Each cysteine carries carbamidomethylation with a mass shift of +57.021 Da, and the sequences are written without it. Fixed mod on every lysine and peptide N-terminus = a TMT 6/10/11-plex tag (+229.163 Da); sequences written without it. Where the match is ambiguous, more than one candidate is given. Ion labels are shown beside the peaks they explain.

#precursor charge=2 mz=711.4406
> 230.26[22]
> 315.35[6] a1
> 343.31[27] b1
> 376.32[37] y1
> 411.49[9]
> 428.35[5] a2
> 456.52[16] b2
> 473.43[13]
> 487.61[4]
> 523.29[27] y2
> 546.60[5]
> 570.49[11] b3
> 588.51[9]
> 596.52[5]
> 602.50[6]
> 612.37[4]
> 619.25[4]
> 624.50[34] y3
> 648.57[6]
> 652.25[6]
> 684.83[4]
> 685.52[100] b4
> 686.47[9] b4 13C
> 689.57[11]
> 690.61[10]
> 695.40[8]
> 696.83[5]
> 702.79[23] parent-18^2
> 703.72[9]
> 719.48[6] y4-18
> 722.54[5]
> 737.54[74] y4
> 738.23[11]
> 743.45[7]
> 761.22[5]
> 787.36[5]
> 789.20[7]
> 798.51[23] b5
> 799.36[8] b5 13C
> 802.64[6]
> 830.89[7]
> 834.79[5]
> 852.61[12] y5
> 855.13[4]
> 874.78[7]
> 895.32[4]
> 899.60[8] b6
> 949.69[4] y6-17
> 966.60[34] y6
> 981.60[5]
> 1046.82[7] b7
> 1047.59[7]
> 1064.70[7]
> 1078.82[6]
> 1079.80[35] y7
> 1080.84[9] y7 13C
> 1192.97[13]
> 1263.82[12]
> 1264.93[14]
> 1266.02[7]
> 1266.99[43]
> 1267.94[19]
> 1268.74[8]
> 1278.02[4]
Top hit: LINDITFK
Match probability: 99%
PTMs: only the fixed ones | Theoretical neutral mass: 1420.8695 Da | Precursor error: -2.0 ppm | Bond coverage: 7 of 7 | Protein: Apolipoprotein B-100 (Apob, E9Q414) | Residues: 4195-4202 | Precursor neutral mass: 1420.867 Da

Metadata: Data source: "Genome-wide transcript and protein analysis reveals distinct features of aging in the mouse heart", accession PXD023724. The sample analysed here came from Mus musculus. Whole hearts lysed in SDS buffer, reduced/alkylated, methanol/chloroform precipitated, Lys-C/trypsin digested, TMT 10-plex labelled, basic reversed-phase fractionated into 24 fractions, LC-MS/MS on Orbitrap Fusion. Conditions of this sample: strain: Diversity Outbred; material: heart; mixed in run: 10 mice of ages 6, 12 and 18 months, both sexes. Proteolysis: trypsin. The measurements used Orbitrap Fusion as the mass spectrometer and CID for fragmentation. Fragment masses are of low resolution, good to about 0.5 m/z.